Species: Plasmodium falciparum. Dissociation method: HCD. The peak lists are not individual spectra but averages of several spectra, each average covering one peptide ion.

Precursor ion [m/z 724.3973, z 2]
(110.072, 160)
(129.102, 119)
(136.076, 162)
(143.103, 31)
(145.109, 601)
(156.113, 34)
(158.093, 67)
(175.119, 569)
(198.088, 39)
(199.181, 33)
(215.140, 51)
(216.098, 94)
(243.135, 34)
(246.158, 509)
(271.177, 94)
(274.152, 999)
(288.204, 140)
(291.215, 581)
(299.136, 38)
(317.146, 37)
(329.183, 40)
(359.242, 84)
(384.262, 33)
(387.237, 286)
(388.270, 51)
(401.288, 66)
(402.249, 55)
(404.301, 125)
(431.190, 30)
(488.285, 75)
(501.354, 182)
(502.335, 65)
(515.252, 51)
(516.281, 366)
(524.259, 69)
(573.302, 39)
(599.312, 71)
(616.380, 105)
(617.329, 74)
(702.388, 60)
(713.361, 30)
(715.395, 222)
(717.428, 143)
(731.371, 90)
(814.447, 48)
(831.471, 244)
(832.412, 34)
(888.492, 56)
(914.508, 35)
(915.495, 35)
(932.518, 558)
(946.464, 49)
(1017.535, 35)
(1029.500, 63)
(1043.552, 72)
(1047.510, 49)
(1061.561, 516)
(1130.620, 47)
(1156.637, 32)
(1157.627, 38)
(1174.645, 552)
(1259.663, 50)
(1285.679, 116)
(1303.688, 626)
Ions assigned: cleaved tag 145.109 | y1-NH3 158.093 | y1 175.119 | internal TN-H2O 198.088 | internal TL 215.140 | internal TN 216.098 | internal IE 243.135 | a1 246.158 | y2-NH3 271.177 | b1 274.152 | y2 288.204 | internal TNT-H2O 299.136 | internal TNT 317.146 | internal NTL 329.183 | a2 359.242 | y3-NH3 384.262 | b2 387.237 | y3 401.288 | internal TNTN 431.190 | a3 488.285 | y4 502.335 | b3 516.281 | b4-H2O 599.312 | y5 616.380 | b4 617.329 | b5-H2O 713.361 | precursor-H2O++ 715.395 | y6 717.428 | b5 731.371 | y7-NH3 814.447 | y7 831.471 | b6 832.412 | y8-H2O 914.508 | y8-NH3 915.495 | y8 932.518 | b7 946.464 | b8-H2O 1029.500 | y9-H2O 1043.552 | b8 1047.510 | y9 1061.561 | y10-H2O 1156.637 | y10-NH3 1157.627 | y10 1174.645
Proposed peptide: (itraq4)-EIETNTNTLIR
Confidence in the match: confident, 99%
Formula: C58[13C]3H106N17[15N]O22; Share of listed intensity explained: 73%; Backbone bonds with an ion: 10 of 10; Order taken from the database: none